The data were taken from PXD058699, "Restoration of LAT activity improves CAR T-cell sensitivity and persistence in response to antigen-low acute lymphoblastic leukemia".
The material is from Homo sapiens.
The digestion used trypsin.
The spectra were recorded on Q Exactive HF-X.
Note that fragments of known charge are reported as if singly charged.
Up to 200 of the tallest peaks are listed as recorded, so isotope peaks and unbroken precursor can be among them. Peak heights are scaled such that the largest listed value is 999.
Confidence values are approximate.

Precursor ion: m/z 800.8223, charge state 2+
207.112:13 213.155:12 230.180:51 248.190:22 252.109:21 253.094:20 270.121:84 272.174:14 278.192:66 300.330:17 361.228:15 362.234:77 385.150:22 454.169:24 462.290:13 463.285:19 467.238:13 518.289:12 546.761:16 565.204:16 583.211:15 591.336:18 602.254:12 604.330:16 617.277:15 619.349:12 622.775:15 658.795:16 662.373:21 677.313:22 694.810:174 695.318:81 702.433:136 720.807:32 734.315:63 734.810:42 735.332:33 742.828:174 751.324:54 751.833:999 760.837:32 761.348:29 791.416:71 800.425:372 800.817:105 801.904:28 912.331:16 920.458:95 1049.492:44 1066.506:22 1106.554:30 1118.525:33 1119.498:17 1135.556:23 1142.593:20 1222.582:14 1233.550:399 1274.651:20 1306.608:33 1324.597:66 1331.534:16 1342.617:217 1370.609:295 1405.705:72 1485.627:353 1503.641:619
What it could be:
* WLR[Label:13C(6)]EAEEES[Phospho]DHN (99%)
Modifications: a heavy SILAC label on R3 and phosphorylation on S9
Chemical formula: C57[13C]6H92N19O28P
Mass error: +0.1 ppm
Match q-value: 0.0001
Source protein: Eukaryotic translation initiation factor 4 gamma 1 (EIF4G1, Q04637)
Location: 1588-1599
Species: Homo sapiens
Measured neutral mass: 1599.630 Da
Annotation:
| m/z | ion |
|---|---|
| 270.121 | y2 +HN |
| 385.150 | y3 +D |
| 462.290 | b3 +WLR[Label:13C(6)] |
| 591.336 | b4 +E |
| 662.373 | b5 +A |
| 791.416 | b6 +E |
| 920.458 | b7 +E |
| 1049.492 | b8 +E |
| 1331.534 | b10 +S[Phospho]D |
| 252.109 | y2-H2O |
| 253.094 | y2-NH3 |
| 454.169 | y4-H3PO4 |
| 583.211 | y5-H3PO4 |
| 912.331 | y8-H3PO4 |
| 602.254 | y10-H3PO4^2+ |
| 658.795 | y11-H3PO4^2+ |
| 1118.525 | b9-H3PO4 |
| 1233.550 | b10-H3PO4 |
| 617.277 | b10-H3PO4^2+ |
| 1370.609 | b11-H3PO4 |
| 272.174 | a2 |
| 751.833 | parent-H3PO4^2+ |